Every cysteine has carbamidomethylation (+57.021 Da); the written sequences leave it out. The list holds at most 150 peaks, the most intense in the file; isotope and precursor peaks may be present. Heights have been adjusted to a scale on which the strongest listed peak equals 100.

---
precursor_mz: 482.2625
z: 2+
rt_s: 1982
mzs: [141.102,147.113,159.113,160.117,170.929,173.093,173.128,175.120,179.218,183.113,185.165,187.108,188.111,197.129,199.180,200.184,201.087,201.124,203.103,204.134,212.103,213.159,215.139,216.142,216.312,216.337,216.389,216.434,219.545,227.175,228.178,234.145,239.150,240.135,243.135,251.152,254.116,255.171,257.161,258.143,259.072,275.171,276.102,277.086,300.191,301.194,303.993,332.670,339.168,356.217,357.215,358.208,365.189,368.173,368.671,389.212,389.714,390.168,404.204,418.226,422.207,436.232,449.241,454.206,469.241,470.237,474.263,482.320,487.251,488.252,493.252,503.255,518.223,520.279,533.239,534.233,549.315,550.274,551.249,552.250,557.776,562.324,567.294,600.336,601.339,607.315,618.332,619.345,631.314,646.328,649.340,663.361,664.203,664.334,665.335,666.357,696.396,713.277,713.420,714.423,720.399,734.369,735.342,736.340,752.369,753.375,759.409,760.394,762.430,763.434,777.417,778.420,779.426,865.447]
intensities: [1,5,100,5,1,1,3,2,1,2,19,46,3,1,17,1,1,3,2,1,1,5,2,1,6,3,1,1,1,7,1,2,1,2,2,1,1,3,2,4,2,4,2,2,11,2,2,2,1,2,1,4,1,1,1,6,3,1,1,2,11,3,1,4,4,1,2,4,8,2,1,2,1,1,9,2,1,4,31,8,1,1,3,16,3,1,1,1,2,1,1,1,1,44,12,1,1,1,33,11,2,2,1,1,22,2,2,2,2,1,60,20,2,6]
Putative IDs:
1. SVLLEM(+15.99)QK, very high, 99%
Modifications: oxidation on M6
Elemental formula: C41H74N10O14S
Monoisotopic mass: 962.5107 Da
Precursor mass error: -0.2 ppm
Protein match: Phosphoserine aminotransferase (PSAT1, A0A3S5ZPF7)
Protein positions: 88-95
Observed mass: 962.510 Da
Order not shown by the fragments: S1-V2
Fragment annotation: y1+ = 147.113 | a2+ = 159.113 | a2+ M+1 = 160.117 | int VL-CO = 185.165 | b2+ = 187.108 | b2+ M+1 = 188.111 | int LL-CO = 199.180 | int LL-CO M+1 = 200.184 | int VL = 213.159 | int LE-CO = 215.139 | int LL = 227.175 | int LL M+1 = 228.178 | int LE = 243.135 | y2-H2O+ = 257.161 | y2-NH3+ = 258.143 | int EM(+15.99)-H2O = 259.072 | y2+ = 275.171 | int M(+15.99)Q = 276.102 | int EM(+15.99) = 277.086 | b3+ = 300.191 | b3+ M+1 = 301.194 | y5++ = 332.670 | int LLE = 356.217 | y6-CH4SO++ = 357.215 | y3-CH4SO+ = 358.208 | y6++ = 389.212 | y6++ M+1 = 389.714 | int LEM(+15.99) = 390.168 | y3+ = 422.207 | y4-CH4SO+ = 487.251 | y4-CH4SO+ M+1 = 488.252 | int LLEM(+15.99) = 503.255 | y4-H2O+ = 533.239 | y4+ = 551.249 | y4+ M+1 = 552.250 | y5-CH4SO+ = 600.336 | y5-CH4SO+ M+1 = 601.339 | y5-H2O+ = 646.328 | y5+ = 664.334 | y5+ M+1 = 665.335 | y6-CH4SO+ = 713.420 | y6-CH4SO+ M+1 = 714.423 | y6-H2O+ = 759.409 | y6-NH3+ = 760.394 | y6+ = 777.417 | y6+ M+1 = 778.420 | y6+ M+2 = 779.426

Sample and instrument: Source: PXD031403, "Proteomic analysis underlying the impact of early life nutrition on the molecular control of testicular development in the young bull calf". Sample origin: Bos taurus. Sample conditions: material: testes parenchyma. Enzymatic digestion was performed using trypsin. How were the spectra acquired? On Q Exactive, using HCD.